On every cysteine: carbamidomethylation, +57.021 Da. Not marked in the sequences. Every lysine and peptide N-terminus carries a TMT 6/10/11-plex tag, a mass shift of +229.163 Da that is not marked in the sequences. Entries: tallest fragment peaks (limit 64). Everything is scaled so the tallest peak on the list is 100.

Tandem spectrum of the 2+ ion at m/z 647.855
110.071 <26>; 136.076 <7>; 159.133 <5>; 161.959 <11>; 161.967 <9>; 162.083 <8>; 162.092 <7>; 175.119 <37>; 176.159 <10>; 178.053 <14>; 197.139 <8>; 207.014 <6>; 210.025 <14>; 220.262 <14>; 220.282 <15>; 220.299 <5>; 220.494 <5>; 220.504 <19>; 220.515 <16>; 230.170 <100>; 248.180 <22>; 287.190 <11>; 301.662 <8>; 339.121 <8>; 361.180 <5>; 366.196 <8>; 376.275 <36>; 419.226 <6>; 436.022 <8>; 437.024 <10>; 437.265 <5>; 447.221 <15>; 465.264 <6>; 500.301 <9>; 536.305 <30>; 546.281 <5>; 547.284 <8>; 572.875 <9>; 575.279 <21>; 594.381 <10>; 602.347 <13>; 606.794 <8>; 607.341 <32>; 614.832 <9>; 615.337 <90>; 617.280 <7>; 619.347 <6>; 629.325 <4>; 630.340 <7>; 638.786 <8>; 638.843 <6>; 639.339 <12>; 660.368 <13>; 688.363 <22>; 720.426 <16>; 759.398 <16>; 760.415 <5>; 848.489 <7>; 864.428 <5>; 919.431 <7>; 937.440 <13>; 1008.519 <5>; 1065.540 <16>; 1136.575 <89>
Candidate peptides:
* GCQLACK (prob. 55%)
* GCQIACK (prob. 45%)
These differ only by I and L, which have the same mass.
Precursor neutral mass: 1293.695 Da
Fragment annotation (best match):
mz,ion
376.275,y1
536.305,y2
607.341,y3
720.426,y4
848.489,y5
1008.519,y6
287.190,b1
447.221,b2
575.279,b3
688.363,b4
759.398,b5
919.431,b6
419.226,a2
547.284,a3
660.368,a4
638.843,precursor-H2O^2+
639.339,precursor-NH3^2+
230.170,cleaved tag

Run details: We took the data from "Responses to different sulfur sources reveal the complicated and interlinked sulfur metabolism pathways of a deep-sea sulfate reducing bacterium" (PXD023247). Derived from Oceanidesulfovibrio marinus. Enzyme used for proteolysis: trypsin. These are HCD spectra acquired on Q Exactive Plus.